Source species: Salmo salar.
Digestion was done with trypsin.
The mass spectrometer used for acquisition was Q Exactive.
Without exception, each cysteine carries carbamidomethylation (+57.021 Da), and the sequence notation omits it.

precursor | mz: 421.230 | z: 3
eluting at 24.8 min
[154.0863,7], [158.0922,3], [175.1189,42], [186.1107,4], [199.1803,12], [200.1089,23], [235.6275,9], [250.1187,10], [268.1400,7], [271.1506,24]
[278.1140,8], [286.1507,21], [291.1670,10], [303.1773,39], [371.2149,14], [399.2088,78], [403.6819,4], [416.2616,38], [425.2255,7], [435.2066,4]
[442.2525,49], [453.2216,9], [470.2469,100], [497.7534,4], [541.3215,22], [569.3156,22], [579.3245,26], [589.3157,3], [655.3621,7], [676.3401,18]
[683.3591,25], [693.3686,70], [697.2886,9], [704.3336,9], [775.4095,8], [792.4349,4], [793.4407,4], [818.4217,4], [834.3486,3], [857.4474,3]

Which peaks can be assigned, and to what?
175.1189 (y1 +R), 303.1773 (y2 +Q), 416.2616 (y3 +I), 579.3245 (y4 +Y), 693.3686 (y5 +N), 792.4349 (y6 +V), 271.1506 (b2 +RN), 399.2088 (b3 +Q), 200.1089 (b3^2+), 470.2469 (b4 +A), 235.6275 (b4^2+), 569.3156 (b5 +V), 683.3591 (b6 +N), 158.0922 (y1-NH3), 286.1507 (y2-NH3), 676.3401 (y5-NH3), 775.4095 (y6-NH3), 453.2216 (b4-NH3), 371.2149 (a3), 442.2525 (a4), 541.3215 (a5), 655.3621 (a6), 250.1187 (NY-CO internal), 278.1140 (NY internal)

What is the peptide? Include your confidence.
* RNQAVNYIQR (prob. 99%)